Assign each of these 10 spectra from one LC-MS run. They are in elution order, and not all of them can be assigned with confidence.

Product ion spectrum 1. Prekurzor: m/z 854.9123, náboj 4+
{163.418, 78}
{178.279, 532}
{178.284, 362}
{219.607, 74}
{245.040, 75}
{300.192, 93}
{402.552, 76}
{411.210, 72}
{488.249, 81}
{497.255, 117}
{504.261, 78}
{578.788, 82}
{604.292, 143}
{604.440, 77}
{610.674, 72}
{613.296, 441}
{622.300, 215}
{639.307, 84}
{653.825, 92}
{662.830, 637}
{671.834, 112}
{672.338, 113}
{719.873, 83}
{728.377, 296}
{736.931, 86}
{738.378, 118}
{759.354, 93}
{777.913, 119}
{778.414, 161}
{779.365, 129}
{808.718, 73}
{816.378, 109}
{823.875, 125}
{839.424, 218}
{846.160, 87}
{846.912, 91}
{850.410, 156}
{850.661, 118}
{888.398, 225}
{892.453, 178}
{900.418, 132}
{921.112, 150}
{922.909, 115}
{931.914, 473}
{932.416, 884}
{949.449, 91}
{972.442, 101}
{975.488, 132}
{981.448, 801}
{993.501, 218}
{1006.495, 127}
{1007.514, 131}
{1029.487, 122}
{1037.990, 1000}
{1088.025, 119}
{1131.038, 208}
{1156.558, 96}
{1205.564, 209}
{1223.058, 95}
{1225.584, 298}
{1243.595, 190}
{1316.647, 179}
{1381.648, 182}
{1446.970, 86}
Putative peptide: GVLHDQELTYSVIVSEEHPEM(ox)PATVTEAYR 99%
Calculated mass: 3415.6242 Da
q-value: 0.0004
Species: Bacillus subtilis
Peak identities: 1037.99 [y18++]; 932.42 [y16++ M+1]; 981.45 [y17++]; 662.83 [b12-H2O++]; 931.91 [y16++]; 613.30 [b11-H2O++]; 1225.58 [b11-H2O]; 728.38 [b13++]; 888.40 [y15++]; 839.42 [y7]; 993.50 [b9]; 622.30 [b11++]; 1205.56 [b21++]; 1131.04 [y20++]; 1243.60 [b11]; 1316.65 [y12-CH4SO]; 892.45 [b8]; 778.41 [b14++ M+1]; 850.41 [prec-H2O++++]; 975.49 [b9-H2O]; 1007.51 [y9]; 779.37 [b7]; 823.88 [y14++]; 777.91 [b14++]; 850.66 [prec-NH3++++]; 738.38 [y6]; 497.26 [b9++]; 922.91 [y16-H2O++]; 672.34 [b12++ M+1]; 671.83 [b12++]; 972.44 [y17-H2O++]; 1156.56 [b10]; 300.19 [int SVI]; 759.35 [y13++]; 949.45 [y17-CH4SO++]; 639.31 [y5]; 578.79 [b10++]; 488.25 [b9-H2O++]; 504.26 [y9++]; 808.72 [y21+++]; 411.21 [y7-H2O++]

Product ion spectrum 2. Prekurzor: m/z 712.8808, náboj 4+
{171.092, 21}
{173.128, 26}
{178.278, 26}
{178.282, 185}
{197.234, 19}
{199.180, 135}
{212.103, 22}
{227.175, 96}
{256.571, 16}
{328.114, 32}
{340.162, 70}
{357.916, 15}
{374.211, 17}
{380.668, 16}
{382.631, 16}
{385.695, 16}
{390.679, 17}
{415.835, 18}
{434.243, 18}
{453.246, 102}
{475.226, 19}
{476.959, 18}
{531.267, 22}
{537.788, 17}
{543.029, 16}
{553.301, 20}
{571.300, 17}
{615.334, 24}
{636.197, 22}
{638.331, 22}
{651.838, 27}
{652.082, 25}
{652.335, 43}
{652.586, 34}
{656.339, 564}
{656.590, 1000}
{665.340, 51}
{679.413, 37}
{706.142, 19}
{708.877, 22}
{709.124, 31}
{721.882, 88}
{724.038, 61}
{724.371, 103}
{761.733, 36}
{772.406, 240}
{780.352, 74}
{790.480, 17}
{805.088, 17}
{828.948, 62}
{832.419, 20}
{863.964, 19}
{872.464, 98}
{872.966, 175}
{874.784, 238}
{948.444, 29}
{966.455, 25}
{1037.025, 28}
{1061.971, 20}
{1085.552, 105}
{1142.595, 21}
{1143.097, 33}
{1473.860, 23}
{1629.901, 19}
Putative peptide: LLPNQLPDDVSITLIDRNPYHC[+71.0371]LK 90%
Species: Bacillus subtilis
Peak identities: 656.34 [y10-H2O++]; 772.41 [y12++]; 874.78 [y22+++]; 872.97 [y14++ M+1]; 199.18 [a2]; 1085.55 [y18++]; 724.37 [y18+++ M+1]; 453.25 [int LPNQ]; 872.46 [y14++]; 227.18 [b2]; 721.88 [y11++]; 340.16 [int PNQ]; 828.95 [y13++]; 724.04 [y18+++]; 665.34 [y10++]; 679.41 [b6]; 761.73 [y19+++]; 328.11 [int PDD]; 1037.03 [y17++]; 212.10 [int PN]; 531.27 [int RNPY]; 434.24 [y3]; 571.30 [y4]

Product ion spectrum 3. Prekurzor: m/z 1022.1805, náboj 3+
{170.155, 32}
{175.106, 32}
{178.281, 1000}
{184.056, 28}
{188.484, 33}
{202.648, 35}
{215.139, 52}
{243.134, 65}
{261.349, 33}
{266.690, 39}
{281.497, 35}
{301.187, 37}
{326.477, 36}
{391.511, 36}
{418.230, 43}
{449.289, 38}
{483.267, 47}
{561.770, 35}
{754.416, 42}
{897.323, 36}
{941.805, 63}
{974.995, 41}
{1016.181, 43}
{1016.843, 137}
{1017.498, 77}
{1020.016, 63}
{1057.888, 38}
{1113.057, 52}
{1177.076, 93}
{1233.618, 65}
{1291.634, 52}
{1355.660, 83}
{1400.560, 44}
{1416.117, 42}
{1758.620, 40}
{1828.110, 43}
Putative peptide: ELLDQLENAGVEIRGDELVC[+71.0371]ELHPSSK 60%
Peak identities: 1177.08 [y21++]; 243.13 [b2]; 1233.62 [y22++]; 1020.02 [y18++]; 215.14 [a2]; 1016.18 [prec-H2O+++]; 418.23 [y4]

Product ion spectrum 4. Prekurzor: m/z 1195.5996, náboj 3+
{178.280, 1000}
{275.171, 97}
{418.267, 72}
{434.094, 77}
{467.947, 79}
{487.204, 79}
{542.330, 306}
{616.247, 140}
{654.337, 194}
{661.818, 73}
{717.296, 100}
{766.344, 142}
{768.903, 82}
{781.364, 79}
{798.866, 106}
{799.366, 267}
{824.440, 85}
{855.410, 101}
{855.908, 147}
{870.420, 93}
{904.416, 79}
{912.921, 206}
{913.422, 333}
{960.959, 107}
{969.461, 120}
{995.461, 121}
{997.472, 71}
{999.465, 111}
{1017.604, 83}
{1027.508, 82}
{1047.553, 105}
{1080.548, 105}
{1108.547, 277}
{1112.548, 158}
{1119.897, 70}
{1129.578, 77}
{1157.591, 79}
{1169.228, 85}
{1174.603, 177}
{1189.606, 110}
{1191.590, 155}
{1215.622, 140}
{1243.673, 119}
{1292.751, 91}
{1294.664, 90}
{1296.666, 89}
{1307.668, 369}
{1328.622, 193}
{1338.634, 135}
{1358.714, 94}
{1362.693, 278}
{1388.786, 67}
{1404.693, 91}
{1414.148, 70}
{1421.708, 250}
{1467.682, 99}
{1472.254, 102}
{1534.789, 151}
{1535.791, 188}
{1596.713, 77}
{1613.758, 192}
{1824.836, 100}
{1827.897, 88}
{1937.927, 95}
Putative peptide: DLC[+71.0371]LQHDVLTEEELDIILNPYEM[+15.9949]TKPGIAGK 90%
Species: Bacillus subtilis
Peak identities: 1307.67 [y12]; 913.42 [b15++ M+1]; 542.33 [y6]; 1108.55 [b9]; 1421.71 [y13]; 912.92 [b15++]; 654.34 [y12++]; 1535.79 [y14 M+1]; 1191.59 [b10-H2O]; 1534.79 [y14]; 855.91 [b14++ M+1]; 766.34 [int PYEM[+15.9949]TK]; 1338.63 [b11]; 995.46 [b8]; 969.46 [b16++]; 1243.67 [y12-CH4SO]; 1189.61 [prec-H2O+++]; 960.96 [b16-NH3++]; 798.87 [b13++]; 1080.55 [a9]; 1047.55 [y10]; 855.41 [b14++]; 1824.84 [b15]; 1467.68 [b12]; 275.17 [y3]; 1937.93 [b16]; 1404.69 [y13-NH3]; 824.44 [y15++]; 487.20 [int EELD]; 781.36 [b6]; 904.42 [b15-NH3++]; 1596.71 [b13]

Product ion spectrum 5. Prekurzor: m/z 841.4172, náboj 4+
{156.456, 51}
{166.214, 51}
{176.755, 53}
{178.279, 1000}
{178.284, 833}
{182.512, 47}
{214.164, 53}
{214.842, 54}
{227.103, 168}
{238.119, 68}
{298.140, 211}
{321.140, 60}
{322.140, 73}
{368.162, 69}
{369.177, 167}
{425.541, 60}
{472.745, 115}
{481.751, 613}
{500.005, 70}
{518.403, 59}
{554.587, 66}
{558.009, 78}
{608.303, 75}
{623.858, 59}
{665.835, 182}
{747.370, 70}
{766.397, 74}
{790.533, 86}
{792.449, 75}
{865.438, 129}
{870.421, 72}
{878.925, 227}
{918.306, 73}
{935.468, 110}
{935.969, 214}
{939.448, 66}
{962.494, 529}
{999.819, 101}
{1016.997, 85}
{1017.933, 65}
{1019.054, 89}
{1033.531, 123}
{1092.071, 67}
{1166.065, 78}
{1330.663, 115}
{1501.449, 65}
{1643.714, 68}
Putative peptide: TGYFLLEDGNKIEFELYPEAAPGTVANFEK 90%
Calculated mass: 3361.6394 Da
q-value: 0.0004
Species: Bacillus subtilis
Peak identities: 481.75 [y9++]; 962.49 [y9]; 878.93 [b15++]; 935.97 [b16++ M+1]; 298.14 [int PEA]; 665.84 [y13++]; 369.18 [int PEAA]; 865.44 [y8]; 1033.53 [y10]; 472.75 [y9-H2O++]; 1330.66 [y13]; 935.47 [b16++]; 1017.00 [b17++]; 608.30 [y5]; 322.14 [b3]; 747.37 [y14++]; 368.16 [int GYF]; 939.45 [b8]

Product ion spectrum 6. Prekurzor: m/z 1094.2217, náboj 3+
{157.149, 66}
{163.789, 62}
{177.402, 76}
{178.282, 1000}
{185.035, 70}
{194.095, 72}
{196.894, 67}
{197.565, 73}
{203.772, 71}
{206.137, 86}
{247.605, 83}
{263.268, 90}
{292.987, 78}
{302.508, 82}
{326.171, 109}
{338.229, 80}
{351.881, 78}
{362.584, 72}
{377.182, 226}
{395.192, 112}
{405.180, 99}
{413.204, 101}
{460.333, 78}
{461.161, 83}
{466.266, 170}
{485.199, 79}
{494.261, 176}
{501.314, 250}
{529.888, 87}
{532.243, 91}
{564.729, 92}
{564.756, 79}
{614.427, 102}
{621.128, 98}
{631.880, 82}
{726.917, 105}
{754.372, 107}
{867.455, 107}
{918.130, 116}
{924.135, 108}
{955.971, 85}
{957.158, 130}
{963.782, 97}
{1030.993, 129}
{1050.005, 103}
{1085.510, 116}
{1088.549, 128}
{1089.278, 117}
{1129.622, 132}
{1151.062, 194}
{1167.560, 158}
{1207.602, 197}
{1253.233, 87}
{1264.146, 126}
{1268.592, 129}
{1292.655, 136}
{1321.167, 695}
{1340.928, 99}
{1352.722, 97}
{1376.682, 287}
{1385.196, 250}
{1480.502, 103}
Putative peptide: (pyro)-QLTSVQGGLLIQDLDMHGFDDAEISIPTKR 90%
Calculated mass: 3279.6445 Da
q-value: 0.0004
Species: Bacillus subtilis
Peak identities: 1321.17 [y24++]; 1376.68 [y25-NH3++]; 501.31 [y4]; 1385.20 [y25++]; 1207.60 [y21++]; 1151.06 [y20++]; 494.26 [b5-H2O]; 1292.66 [y23++]; 1129.62 [y10]; 1088.55 [prec-NH3+++]; 1264.15 [y22++]; 1085.51 [y19-H2O++]; 395.19 [b4-H2O]; 326.17 [b3]; 754.37 [b8]; 867.46 [b9]; 413.20 [b4]

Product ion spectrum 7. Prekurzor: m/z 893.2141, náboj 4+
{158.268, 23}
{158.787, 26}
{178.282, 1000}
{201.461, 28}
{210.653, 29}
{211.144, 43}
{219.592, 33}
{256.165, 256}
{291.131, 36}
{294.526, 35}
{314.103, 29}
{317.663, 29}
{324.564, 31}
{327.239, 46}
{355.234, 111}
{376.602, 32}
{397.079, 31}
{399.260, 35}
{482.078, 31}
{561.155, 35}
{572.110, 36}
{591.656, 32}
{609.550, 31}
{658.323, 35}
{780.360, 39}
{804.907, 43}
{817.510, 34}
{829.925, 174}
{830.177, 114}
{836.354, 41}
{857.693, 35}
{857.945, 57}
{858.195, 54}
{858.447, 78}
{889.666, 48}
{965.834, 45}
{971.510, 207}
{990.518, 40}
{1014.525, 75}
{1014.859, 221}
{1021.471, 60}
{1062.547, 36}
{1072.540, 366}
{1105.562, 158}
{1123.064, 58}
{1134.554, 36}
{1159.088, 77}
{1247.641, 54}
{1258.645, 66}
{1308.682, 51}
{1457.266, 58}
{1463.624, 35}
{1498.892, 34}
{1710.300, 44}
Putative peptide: AAIVC[+71.0371]EPSLVSLAHELSFGDLVLLGKGEEMTGGR 90%
Species: Bacillus subtilis
Peak identities: 1072.54 [y30+++]; 256.17 [b3]; 1014.86 [y29+++ M+1]; 971.51 [y28+++]; 1105.56 [y31+++]; 355.23 [b4]; 858.45 [y32++++ M+3]; 1014.53 [y29+++]; 1258.65 [y24++]; 1021.47 [y10]; 1123.06 [y21++]; 857.95 [y32++++ M+1]; 858.20 [y32++++ M+2]; 1247.64 [y12]; 327.24 [a4]; 836.35 [y8]; 1134.55 [y11]; 857.69 [y32++++]; 658.32 [b6]

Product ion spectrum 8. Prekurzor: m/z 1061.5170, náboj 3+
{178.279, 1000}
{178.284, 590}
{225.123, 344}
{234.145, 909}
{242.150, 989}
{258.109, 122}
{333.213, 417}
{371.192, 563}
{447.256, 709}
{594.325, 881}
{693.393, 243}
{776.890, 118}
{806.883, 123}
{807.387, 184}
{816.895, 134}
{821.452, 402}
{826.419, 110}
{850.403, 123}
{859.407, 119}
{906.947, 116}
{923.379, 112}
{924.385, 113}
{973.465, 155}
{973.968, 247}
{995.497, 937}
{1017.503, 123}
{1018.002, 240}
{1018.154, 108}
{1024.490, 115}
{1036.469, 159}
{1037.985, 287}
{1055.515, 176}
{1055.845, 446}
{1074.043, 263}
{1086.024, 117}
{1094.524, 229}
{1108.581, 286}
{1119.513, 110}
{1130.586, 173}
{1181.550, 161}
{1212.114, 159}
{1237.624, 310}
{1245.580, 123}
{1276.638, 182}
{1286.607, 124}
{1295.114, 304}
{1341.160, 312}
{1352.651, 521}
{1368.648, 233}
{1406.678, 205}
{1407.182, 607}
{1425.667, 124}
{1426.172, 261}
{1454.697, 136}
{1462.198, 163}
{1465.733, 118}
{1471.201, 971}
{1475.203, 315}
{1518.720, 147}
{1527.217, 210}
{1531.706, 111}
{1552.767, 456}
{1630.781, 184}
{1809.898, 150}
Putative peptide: IQEMEEYILSHGTVSLDELC[+71.0371]QVFNVSK 90%
Species: Bacillus subtilis
Peak identities: 242.15 [b2]; 1471.20 [y25++]; 995.50 [y8]; 234.15 [y2]; 594.33 [y5]; 447.26 [y4]; 1407.18 [y24++ M+1]; 371.19 [b3]; 1352.65 [y11]; 1552.77 [y13]; 1055.85 [prec-NH3+++]; 333.21 [y3]; 821.45 [y7]; 225.12 [b2-NH3]; 1475.20 [b25++]; 1341.16 [y23++]; 1237.62 [y10]; 1295.11 [b22++]; 1037.99 [b18++]; 1108.58 [y9]; 1074.04 [y19++]; 1426.17 [b24++ M+1]; 973.97 [b17++ M+1]; 693.39 [y6]; 1018.00 [y18++ M+1]; 1368.65 [b23++]; 1094.52 [b19++]; 1406.68 [y24++]; 1630.78 [b14]; 807.39 [b14-NH3++]; 1276.64 [y22++]; 1055.52 [prec-H2O+++]; 1130.59 [y20++]; 1462.20 [y25-H2O++]; 1181.55 [b20++]; 1212.11 [y21++]; 1036.47 [b8]; 973.47 [b17++]; 1809.90 [y16]; 1518.72 [b26++]; 1286.61 [b22-NH3++]; 1425.67 [b24++]; 850.40 [b15-H2O++]; 1017.50 [y18++]; 806.88 [b14-H2O++]; 1245.58 [b21++]; 258.11 [int QE]; 859.41 [b15++]; 1465.73 [y12]; 776.89 [y13++]; 906.95 [b16-H2O++]; 924.39 [b7 M+1]; 923.38 [b7]; 1531.71 [b13]; 826.42 [y14++]

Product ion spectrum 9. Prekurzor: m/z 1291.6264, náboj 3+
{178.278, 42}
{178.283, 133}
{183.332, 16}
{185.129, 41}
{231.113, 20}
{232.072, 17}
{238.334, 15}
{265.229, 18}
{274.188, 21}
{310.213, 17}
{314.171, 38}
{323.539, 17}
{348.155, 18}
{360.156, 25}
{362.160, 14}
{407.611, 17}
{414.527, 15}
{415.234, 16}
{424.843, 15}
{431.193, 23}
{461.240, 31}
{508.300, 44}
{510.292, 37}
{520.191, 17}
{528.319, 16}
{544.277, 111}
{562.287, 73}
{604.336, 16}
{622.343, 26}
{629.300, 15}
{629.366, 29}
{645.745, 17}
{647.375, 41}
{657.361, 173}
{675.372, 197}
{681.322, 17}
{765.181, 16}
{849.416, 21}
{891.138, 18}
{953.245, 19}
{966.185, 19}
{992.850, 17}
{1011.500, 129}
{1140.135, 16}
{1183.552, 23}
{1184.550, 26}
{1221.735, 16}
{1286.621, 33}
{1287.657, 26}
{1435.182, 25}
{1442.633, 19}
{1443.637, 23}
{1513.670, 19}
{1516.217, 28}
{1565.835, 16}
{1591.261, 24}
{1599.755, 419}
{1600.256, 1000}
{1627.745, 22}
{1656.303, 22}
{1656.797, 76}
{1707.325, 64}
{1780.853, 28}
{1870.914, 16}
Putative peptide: LAEFTIPAYSYVSVVELSNYLASGDGDPYENPHVR 90%
Calculated mass: 3871.8581 Da
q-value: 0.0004
Species: Bacillus subtilis
Peak identities: 1600.26 [y29++ M+1]; 1599.76 [y29++]; 675.37 [b6]; 657.36 [b6-H2O]; 1011.50 [y8]; 544.28 [b5-H2O]; 1656.80 [y30++ M+1]; 562.29 [b5]; 508.30 [y4]; 647.38 [a6]; 185.13 [b2]; 314.17 [b3]; 461.24 [b4]; 1184.55 [y10 M+1]; 622.34 [y5]; 1183.55 [y10]; 1443.64 [y13 M+1]; 1656.30 [y30++]; 274.19 [y2]; 1513.67 [y14]; 1442.63 [y13]; 348.16 [int AEF]; 681.32 [int PAYSYV]

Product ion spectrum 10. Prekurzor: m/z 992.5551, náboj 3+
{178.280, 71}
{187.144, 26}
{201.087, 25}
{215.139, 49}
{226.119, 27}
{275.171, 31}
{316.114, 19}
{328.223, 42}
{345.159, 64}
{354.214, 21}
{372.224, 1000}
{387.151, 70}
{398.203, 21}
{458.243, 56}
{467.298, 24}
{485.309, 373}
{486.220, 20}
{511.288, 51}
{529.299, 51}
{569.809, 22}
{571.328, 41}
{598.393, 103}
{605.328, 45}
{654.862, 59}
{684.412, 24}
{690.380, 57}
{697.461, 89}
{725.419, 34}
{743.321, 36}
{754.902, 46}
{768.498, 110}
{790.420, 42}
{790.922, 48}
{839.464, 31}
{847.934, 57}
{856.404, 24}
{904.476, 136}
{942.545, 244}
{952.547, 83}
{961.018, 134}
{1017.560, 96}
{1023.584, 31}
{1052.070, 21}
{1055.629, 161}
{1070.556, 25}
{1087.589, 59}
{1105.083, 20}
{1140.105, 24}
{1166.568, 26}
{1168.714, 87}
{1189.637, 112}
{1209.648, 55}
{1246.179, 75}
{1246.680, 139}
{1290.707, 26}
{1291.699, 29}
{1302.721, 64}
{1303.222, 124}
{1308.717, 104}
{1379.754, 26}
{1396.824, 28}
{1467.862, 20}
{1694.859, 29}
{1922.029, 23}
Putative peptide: TLISNPVNIADAVAEADLLIC[+71.0371]AVLIPGAK 90%
Species: Bacillus subtilis
Peak identities: 372.22 [y4]; 485.31 [y5]; 942.55 [y9]; 1055.63 [y10]; 768.50 [y8]; 1308.72 [b13]; 598.39 [y6]; 697.46 [y7]; 1168.71 [y11]; 952.55 [b9]; 387.15 [int AEAD]; 345.16 [int C[+71.0371]AV]; 458.24 [int IC[+71.0371]AV]; 1209.65 [b12]; 511.29 [b5-H2O]; 529.30 [b5]; 215.14 [b2]; 328.22 [b3]; 725.42 [b7]; 275.17 [y3]; 839.46 [b8]; 1023.58 [b10]; 1291.70 [b13-NH3]; 1694.86 [b17]; 1396.82 [y13]; 226.12 [int PGA]; 1379.75 [b14]; 187.14 [a2]; 1290.71 [b13-H2O]; 201.09 [int AE]; 354.21 [y4-H2O]; 398.20 [int SNPV]; 1467.86 [y14]; 316.11 [int EAD]

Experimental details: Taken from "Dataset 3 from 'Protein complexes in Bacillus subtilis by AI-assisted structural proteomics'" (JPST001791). The analysed material came from Bacillus subtilis subsp. subtilis str. 168. Sample details: strain: 168; material: cells, soluble proteome; treatment: in-cell crosslinking with DSSO; extract: crosslinked peptides enriched by cation exchange and size exclusion chromatography. The digesting enzyme was trypsin. Which instrument? Orbitrap Fusion Lumos.